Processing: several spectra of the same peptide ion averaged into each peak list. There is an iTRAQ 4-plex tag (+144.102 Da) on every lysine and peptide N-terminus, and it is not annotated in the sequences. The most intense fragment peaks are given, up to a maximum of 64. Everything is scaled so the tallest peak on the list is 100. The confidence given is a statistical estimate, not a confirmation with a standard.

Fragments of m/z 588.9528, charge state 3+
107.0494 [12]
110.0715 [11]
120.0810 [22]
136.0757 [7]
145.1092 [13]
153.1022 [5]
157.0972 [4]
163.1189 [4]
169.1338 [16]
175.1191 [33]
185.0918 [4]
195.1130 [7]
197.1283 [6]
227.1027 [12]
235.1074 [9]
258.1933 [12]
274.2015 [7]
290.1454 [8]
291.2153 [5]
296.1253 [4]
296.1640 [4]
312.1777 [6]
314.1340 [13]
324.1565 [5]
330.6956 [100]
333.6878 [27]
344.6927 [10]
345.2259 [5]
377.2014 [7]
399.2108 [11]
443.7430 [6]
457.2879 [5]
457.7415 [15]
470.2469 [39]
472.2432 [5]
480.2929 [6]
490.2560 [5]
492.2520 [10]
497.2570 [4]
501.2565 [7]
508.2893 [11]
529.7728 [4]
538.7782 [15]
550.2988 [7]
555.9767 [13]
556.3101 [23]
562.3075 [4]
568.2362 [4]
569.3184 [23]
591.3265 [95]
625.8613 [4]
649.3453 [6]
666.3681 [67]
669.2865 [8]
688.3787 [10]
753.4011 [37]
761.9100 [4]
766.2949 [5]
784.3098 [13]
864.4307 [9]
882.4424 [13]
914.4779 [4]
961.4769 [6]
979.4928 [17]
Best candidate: ISYT[Phospho]PPESPVASHR
Match confidence: 99%
Modifications: phosphorylation on T4; Calculated monoisotopic mass: 1763.8366 Da; Matched intensity: 65%; Cleavages seen: 13 of 13; Protein: Transcription factor ETV6 (Etv6, P97360); Organism: Mus musculus
Peak annotations: {"110.0715": "imm(H)", "136.0757": "imm(Y)", "145.1092": "intact tag", "157.0972": "internal SP-CO", "169.1338": "internal PV-CO", "175.1191": "y1", "185.0918": "internal SP", "195.1130": "internal PP", "197.1283": "internal PV", "227.1027": "internal PE", "258.1933": "b1", "296.1253": "internal PES-H2O", "312.1777": "y2", "314.1340": "internal PES", "324.1565": "internal PPE", "333.6878": "y6++", "345.2259": "b2", "377.2014": "y7++", "399.2108": "y3", "470.2469": "y4", "480.2929": "a3", "490.2560": "y9++", "492.2520": "internal PVASH", "508.2893": "b3", "529.7728": "y10-H2O++", "538.7782": "y10++", "569.3184": "y5", "591.3265": "b4-H3PO4", "649.3453": "y6-NH3", "666.3681": "y6", "688.3787": "b5-H3PO4", "753.4011": "y7", "864.4307": "y8-H2O", "882.4424": "y8", "914.4779": "b7-H3PO4", "961.4769": "y9-H2O", "979.4928": "y9"}

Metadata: Sample origin: Mus musculus. Peptides were fragmented with HCD.